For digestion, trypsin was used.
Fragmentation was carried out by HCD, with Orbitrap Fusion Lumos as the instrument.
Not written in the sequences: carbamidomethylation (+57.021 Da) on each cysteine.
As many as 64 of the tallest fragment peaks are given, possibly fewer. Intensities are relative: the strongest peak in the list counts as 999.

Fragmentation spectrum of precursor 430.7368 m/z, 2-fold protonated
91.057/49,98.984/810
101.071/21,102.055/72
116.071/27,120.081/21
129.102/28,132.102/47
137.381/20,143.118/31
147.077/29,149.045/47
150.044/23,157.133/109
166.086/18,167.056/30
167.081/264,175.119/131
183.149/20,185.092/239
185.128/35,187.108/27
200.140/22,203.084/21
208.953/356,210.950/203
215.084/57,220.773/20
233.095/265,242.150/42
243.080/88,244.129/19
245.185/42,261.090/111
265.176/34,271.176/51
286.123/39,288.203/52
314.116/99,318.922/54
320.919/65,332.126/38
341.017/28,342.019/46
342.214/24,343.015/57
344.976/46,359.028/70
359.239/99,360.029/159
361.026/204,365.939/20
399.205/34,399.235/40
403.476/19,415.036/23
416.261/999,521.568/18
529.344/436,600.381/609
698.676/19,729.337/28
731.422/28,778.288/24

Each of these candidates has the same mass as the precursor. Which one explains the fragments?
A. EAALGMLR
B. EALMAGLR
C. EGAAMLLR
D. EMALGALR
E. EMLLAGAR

D fits best. In terms of matched b and y ions, the counts are 3 for A, 4 for B, 3 for C, 10 for D and 4 for E.

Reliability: 99%
Interpreted peaks: 102.055 is a1, 157.133 is internal AL-CO, 175.119 is y1, 185.128 is internal AL, 203.084 is internal MA, 233.095 is a2, 242.150 is internal ALG, 243.080 is b2-H2O, 261.090 is b2, 265.176 is y5++, 271.176 is y2-NH3, 288.203 is y2, 314.116 is b3-H2O, 332.126 is b3, 342.214 is y3-NH3, 359.239 is y3, 399.235 is y4-NH3, 416.261 is y4, 529.344 is y5, 600.381 is y6, 731.422 is y7